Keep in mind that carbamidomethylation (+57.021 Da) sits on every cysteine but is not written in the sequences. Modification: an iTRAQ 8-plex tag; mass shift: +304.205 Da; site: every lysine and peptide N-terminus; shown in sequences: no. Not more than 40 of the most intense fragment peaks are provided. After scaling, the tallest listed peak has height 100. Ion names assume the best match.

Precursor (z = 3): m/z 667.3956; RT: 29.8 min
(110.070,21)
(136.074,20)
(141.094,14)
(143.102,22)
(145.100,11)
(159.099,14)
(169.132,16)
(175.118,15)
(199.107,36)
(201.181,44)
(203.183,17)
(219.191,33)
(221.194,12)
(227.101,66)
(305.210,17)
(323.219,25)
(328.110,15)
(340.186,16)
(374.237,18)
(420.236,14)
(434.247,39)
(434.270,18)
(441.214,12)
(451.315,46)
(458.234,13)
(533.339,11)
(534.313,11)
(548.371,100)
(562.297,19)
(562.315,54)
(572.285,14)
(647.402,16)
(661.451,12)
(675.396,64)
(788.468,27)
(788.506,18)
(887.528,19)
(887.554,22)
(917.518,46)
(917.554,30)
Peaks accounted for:
199.107	EP-CO internal
227.101	EP internal
305.210	whole tag
340.186	LEP internal
434.247	b(1)
451.315	y(1)
533.339	y(7)-H2O++
534.313	a(2)
548.371	y(2)
562.315	b(2)
647.402	a(3)
661.451	y(3)
675.396	b(3)
788.468	b(4)
887.554	y(5)
917.518	b(5)
Peptide call: EQLLEPVPELPK
Confidence: near certain
Formula: C78[13C]14H154N20[15N]2O26
Matched intensity: 56%
Cleavages seen: 9 of 11
Protein: Alpha-1,4 glucan phosphorylase (Ahy_A10g047551, A0A445B2U3)
Location: 568-579
Protein's organism: Arachis hypogaea
Measured neutral mass: 1999.165 Da
Residues the ladder does not order: P6-V7, P8-E9

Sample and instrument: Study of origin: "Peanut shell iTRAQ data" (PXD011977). Sample source (organism): Arachis hypogaea. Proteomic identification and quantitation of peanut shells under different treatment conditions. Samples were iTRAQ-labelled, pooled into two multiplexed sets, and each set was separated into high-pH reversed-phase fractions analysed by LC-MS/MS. Conditions of this sample: run type: fraction series; material: shell; extract: high-pH reversed-phase peptide fraction; itraq channels: mixed treatment conditions. Enzyme used for proteolysis: trypsin. Spectrometer: TripleTOF 5600.